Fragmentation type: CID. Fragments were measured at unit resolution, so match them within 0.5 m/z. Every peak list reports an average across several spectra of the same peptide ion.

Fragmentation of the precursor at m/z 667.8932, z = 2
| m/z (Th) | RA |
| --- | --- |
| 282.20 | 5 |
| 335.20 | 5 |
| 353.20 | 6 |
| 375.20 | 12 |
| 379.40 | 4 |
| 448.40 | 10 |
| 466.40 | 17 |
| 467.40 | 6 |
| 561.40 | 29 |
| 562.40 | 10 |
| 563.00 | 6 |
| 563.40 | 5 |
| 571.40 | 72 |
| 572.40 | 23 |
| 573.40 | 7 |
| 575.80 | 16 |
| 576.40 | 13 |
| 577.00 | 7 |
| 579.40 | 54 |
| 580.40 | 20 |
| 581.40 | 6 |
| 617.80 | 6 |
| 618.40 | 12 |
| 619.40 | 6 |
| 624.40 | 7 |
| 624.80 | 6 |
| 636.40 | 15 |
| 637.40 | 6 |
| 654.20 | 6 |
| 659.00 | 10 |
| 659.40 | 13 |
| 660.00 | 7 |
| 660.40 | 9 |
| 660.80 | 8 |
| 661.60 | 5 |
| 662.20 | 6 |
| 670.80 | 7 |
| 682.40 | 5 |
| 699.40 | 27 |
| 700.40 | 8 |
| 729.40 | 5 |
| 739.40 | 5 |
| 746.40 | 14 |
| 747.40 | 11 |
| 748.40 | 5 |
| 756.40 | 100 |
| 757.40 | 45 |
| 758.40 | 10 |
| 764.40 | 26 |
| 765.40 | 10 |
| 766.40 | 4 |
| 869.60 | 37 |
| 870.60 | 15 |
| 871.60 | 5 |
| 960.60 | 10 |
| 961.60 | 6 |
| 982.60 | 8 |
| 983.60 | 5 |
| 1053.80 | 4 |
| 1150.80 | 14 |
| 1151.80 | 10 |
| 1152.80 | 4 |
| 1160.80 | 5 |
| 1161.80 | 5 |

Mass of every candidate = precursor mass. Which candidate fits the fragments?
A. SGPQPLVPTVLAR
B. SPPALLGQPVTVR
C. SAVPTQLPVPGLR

B

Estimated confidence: 0.99
Annotation: 756.40 -> y7; 571.40 -> y5; 579.40 -> b6; 757.40 -> y7 iso1; 869.60 -> y8; 561.40 -> b6-H2O; 699.40 -> y6; 764.40 -> b8; 572.40 -> y5 iso1; 580.40 -> b6 iso1; 466.40 -> b5; 575.80 -> y11++; 870.60 -> y8 iso1; 636.40 -> b7; 1150.80 -> y11; 746.40 -> b8-H2O; 618.40 -> b7-H2O; 375.20 -> y3; 448.40 -> b5-H2O; 765.40 -> b8 iso1; 562.40 -> b6-H2O iso1; 1151.80 -> y11 iso1; 659.00 -> precursor-H2O++; 960.60 -> b10; 982.60 -> y9; 700.40 -> y6 iso1; 624.40 -> y12++; 637.40 -> b7 iso1; 353.20 -> b4; 619.40 -> b7-H2O iso1; 467.40 -> b5 iso1; 961.60 -> b10 iso1; 983.60 -> y9 iso1; 335.20 -> b4-H2O; 282.20 -> b3; 682.40 -> y6-NH3; 1160.80 -> b12; 739.40 -> y7-NH3; 1053.80 -> y10